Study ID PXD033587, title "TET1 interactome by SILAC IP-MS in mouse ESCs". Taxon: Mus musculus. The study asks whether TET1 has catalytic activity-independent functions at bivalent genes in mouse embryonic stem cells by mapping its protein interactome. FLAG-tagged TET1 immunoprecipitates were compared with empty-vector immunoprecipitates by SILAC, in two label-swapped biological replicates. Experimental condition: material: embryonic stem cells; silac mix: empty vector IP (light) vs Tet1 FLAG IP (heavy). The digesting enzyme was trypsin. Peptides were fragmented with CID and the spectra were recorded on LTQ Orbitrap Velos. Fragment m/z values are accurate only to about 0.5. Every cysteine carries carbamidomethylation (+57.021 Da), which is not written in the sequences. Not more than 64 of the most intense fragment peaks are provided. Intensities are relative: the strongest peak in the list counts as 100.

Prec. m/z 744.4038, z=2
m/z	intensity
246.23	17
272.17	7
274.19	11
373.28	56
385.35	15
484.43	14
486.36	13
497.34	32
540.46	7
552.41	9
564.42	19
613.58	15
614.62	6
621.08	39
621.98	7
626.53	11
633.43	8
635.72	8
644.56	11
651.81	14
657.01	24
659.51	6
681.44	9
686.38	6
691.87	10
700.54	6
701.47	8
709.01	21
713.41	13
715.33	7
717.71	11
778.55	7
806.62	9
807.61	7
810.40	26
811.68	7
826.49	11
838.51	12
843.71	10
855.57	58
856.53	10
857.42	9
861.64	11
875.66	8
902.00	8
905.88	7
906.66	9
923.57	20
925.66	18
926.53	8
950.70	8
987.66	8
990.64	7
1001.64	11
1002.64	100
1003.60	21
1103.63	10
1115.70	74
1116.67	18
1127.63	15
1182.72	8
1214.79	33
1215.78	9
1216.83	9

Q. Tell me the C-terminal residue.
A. R, arginine.

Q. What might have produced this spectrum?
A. CLVIFNQEVISR(+10.01), 0.99

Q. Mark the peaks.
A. a2 = 246.23 | y2 = 272.17 | b2 = 274.19 | b3 = 373.28 | y3 = 385.35 | y4 = 484.43 | b4 = 486.36 | y5 = 613.58 | y5 iso1 = 614.62 | b5 = 633.43 | y7-NH3 = 838.51 | y7 = 855.57 | y7 iso1 = 856.53 | b7 = 875.66 | b8-NH3 = 987.66 | y8 = 1002.64 | y8 iso1 = 1003.60 | b9 = 1103.63 | y9 = 1115.70 | y9 iso1 = 1116.67 | y10 = 1214.79 | y10 iso1 = 1215.78 | b10 = 1216.83

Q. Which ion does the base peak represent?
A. Ion y8 is the peak at m/z 1002.64: the last 8 residues (FNQEVISR), charge 1+.

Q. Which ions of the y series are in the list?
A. y2, y3, y4, y5, y7, y8, y9 and y10.

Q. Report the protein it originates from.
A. Paired amphipathic helix protein Sin3a (Sin3a, Q60520), residues 487 to 498.

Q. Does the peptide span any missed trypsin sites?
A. Zero.